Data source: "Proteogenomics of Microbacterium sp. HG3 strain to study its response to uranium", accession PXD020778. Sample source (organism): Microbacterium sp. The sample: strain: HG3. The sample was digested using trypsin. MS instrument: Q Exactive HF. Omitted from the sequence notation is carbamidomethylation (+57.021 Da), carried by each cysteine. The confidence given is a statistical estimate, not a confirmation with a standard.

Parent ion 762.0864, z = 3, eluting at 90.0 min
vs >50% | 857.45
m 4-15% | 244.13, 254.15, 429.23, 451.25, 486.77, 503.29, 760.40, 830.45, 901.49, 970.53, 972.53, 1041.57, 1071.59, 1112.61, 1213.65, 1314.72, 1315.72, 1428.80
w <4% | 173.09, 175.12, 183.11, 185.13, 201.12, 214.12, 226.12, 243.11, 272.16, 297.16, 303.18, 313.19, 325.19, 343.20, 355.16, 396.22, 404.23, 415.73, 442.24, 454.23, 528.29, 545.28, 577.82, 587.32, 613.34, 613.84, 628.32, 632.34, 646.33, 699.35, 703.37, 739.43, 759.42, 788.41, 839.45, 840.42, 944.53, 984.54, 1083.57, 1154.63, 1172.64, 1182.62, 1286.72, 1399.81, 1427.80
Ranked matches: {"GRSPFTLAAAVTAALPGAEVTGAR": "99%"}
Modified residues: none
Calculated monoisotopic mass: 2283.2335 Da
Precursor mass error: +1.7 ppm
Order not fixed by the main ion series: G1-F5, G22-A23
Labelled peaks:
173.09 int. TA
175.12 y1
183.11 int. VT-18
185.13 int. LA
201.12 int. VT
214.12 int. AAA
226.12 int. PGA
244.13 int. TAA
254.15 int. AVT-18
272.16 int. AVT
303.18 y3
313.19 int. AAAV
343.20 int. AAVT
355.16 int. PGAE
404.23 y4
415.73 b8(2+)
429.23 y9(2+)
442.24 b9-18(2+)
451.25 b9(2+)
454.23 int. PGAEV
486.77 b10(2+)
503.29 y5
545.28 b5
577.82 b12-18(2+)
613.34 b13-18(2+)
613.84 b13-18(2+) M+1
628.32 b6-18
632.34 y6
646.33 b6
703.37 y7
759.42 b7
760.40 y8
830.45 b8
840.42 y9-17
857.45 y9
901.49 b9
944.53 a10
970.53 y10
972.53 b10
1041.57 y11
1071.59 b11
1112.61 y12
1154.63 b12-18
1172.64 b12
1213.65 y13
1286.72 a14
1314.72 b14
1315.72 b14 M+1
1399.81 a15
1427.80 b15
1428.80 b15 M+1